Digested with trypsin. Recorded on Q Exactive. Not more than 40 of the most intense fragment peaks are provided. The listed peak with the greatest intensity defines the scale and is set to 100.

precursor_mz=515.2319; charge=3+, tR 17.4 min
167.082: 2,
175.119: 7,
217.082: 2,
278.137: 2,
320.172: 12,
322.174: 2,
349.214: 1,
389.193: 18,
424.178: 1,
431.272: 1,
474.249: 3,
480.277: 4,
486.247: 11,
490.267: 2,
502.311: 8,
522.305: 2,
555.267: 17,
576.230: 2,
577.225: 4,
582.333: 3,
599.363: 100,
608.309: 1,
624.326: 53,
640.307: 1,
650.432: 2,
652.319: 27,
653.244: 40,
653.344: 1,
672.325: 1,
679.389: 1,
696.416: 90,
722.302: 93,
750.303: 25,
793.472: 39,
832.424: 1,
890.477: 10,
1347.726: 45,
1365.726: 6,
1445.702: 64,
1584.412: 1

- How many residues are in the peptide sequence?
  Residues: 12.

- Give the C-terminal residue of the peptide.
  R = arginine.

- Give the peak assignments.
  599.363 [y5], 696.416 [y6], 653.244 [b5-H3PO4], 793.472 [y7], 750.303 [b6-H3PO4], 389.193 [b3-H3PO4], 320.172 [b2], 486.247 [b4-H3PO4], 502.311 [y4], 175.119 [y1], 480.277 [y9-H3PO4 2+], 582.333 [y5-NH3], 522.305 [int(PPAQK)], 431.272 [y3], 679.389 [y6-NH3], 424.178 [b7-H3PO4 2+]

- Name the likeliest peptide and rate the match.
  1. RYS[Phospho]PS[Phospho]PPPAQKR	0.99

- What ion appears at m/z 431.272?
  Ion y3 is the peak at m/z 431.272: the last 3 residues (QKR), charge 1+.

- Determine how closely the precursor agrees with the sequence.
  -0.4 ppm, based on a calculated m/z of 515.2321.